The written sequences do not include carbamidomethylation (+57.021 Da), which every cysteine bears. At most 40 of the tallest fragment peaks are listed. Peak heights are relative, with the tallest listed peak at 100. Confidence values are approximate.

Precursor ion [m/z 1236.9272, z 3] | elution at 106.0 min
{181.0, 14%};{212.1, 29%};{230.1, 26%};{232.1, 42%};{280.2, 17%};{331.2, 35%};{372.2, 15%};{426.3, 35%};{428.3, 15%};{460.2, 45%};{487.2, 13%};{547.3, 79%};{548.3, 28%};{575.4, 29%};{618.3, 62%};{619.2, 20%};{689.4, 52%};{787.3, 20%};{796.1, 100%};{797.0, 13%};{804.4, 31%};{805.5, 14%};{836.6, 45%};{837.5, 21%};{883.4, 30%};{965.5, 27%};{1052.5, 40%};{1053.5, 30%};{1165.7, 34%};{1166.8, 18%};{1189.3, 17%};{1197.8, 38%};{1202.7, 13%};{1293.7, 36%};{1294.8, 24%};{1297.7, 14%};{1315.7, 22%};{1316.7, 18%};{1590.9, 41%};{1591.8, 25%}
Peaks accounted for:
232.1 → y2
331.2 → y3
460.2 → y4
547.3 → y5
618.3 → y6
689.4 → y7
836.6 → y8
965.5 → y9
1052.5 → y10
1165.7 → y11
1293.7 → y12
1590.9 → y15
796.1 → y15 2+
1197.8 → y22 2+
230.1 → b3
372.2 → b5
487.2 → b6
883.4 → b10
1202.7 → b13
1315.7 → b14
212.1 → b3-H2O
1297.7 → b14-H2O
548.3 → y5 13C
619.2 → y6 13C
837.5 → y8 13C
1053.5 → y10 13C
1166.8 → y11 13C
1294.8 → y12 13C
1316.7 → b14 13C
1591.8 → y15 13C
Best candidate: SAAAADGPEIFGDIPNFTDTQPTVQLSEFAASEVRG
Assignment confidence: 99%
Also possible: none
Formula: C162H246N42O58
Cleavages seen: 18 of 35
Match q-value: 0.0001
Order not fixed by the main ion series: S1-A3, G7-I10, F11-D13, P15-Q21, P22-V24, R35-G36

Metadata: Origin (species): Methylorubrum extorquens PA1. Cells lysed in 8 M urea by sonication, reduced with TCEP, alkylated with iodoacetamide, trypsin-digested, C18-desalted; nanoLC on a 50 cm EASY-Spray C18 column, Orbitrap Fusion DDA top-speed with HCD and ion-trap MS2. Experimental condition: strain: PA1; material: bacterial cells. The peptides come from proteins digested with trypsin. Tandem mass spectra were obtained on Orbitrap Fusion by means of HCD fragmentation. Low-resolution MS/MS; allow 0.5 m/z on fragment masses.